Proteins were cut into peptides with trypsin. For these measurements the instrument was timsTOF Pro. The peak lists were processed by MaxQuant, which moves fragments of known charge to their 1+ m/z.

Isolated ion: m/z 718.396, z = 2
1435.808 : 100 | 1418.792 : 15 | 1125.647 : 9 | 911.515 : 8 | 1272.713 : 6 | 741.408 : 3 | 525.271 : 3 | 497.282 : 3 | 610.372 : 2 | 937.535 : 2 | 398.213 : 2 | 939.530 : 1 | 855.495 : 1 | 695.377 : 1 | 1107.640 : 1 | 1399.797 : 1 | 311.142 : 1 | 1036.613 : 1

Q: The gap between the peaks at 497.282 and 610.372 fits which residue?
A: The spacing comes out at 113.090. That corresponds to leucine or isoleucine (L/I), residue mass 113.084.

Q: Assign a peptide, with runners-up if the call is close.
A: {"YFK[hydroxyisobutyryl]GLMLVHNK": "90%"}

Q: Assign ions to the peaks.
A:
  311.142 b2
  398.213 y3
  497.282 y4
  525.271 b3
  610.372 y5
  695.377 b5
  741.408 y6
  911.515 y8
  1125.647 y9
  1272.713 y10

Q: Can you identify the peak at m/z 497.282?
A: At m/z 497.282: y4, corresponding to the last 4 residues (VHNK), charge 1+.